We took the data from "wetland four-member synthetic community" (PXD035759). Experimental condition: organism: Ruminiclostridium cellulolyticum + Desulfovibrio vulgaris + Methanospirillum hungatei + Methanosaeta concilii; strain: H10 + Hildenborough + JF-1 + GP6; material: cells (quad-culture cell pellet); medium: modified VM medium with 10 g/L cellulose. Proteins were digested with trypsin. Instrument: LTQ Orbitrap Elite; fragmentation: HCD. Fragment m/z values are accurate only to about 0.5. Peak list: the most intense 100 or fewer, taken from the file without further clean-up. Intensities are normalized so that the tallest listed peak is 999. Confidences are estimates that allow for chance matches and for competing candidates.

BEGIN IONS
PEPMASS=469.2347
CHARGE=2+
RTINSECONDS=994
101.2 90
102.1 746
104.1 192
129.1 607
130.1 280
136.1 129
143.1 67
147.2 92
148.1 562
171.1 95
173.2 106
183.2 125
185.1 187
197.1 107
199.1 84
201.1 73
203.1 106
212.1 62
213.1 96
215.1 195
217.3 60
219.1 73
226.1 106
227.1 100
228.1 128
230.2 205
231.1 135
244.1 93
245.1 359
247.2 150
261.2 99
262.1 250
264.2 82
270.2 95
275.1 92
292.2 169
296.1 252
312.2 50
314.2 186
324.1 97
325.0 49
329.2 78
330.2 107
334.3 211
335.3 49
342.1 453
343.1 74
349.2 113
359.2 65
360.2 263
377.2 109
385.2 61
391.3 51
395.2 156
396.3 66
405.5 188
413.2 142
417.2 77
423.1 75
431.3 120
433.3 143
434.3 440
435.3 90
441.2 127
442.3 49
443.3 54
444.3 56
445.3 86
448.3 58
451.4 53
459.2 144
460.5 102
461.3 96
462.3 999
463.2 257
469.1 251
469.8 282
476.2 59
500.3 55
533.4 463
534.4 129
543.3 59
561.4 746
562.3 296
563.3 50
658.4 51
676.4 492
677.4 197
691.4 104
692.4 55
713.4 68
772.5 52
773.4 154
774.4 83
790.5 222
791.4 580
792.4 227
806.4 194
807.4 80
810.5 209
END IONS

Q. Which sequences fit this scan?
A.
* KYGIVDNE	99%

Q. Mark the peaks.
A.
  148.1 y1
  262.1 y2
  377.2 y3
  476.2 y4
  292.2 b2
  349.2 b3
  462.3 b4
  561.4 b5
  676.4 b6
  790.5 b7
  244.1 y2-H2O
  245.1 y2-NH3
  359.2 y3-H2O
  360.2 y3-NH3
  459.2 y4-NH3
  275.1 b2-NH3
  444.3 b4-H2O
  445.3 b4-NH3
  543.3 b5-H2O
  658.4 b6-H2O
  772.5 b7-H2O
  773.4 b7-NH3
  101.2 a1
  264.2 a2
  460.5 precursor-H2O++
  136.1 imm(Y)
  463.2 b4 iso1
  562.3 b5 iso1
  677.4 b6 iso1
  774.4 b7-NH3 iso1

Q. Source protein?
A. Large ribosomal subunit protein bL31 (rpmE, B8I1M9, Ruminiclostridium cellulolyticum), residues 62 to 69.

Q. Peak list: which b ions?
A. b2, b3, b4, b5, b6 and b7.

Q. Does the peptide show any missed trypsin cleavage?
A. The missed-cleavage count is 1, with no cut after K1.